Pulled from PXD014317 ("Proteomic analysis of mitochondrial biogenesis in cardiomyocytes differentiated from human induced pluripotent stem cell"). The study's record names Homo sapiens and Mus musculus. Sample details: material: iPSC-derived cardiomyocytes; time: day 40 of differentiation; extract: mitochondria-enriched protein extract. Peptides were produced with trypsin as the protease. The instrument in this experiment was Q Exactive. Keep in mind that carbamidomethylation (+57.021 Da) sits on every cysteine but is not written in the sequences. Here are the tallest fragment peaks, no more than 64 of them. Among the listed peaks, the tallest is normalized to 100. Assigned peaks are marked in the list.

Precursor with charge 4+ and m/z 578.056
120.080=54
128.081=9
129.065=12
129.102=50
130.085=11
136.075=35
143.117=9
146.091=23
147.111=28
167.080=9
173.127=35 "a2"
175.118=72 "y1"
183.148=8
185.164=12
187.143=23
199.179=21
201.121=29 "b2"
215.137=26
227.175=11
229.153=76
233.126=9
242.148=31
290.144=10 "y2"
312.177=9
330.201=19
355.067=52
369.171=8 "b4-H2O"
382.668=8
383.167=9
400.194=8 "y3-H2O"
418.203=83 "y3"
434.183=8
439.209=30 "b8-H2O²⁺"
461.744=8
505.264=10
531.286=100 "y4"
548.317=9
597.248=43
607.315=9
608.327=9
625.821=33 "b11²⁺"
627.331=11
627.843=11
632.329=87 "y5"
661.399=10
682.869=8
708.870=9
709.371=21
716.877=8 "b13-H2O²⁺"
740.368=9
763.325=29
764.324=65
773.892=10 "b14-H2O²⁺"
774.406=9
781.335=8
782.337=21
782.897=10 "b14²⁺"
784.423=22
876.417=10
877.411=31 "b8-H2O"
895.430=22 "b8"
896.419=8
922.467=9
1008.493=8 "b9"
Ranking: {"ISDAENKHILELSNLTIQDR": "99%"}
Mods: none
Formula: C98H165N29O35
Explained intensity: 39%
Bonds covered: 10 of 19
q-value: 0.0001
Taxon: Homo sapiens
Order not shown by the fragments: I1-S2, D3-H8, L10-E11, L12-N14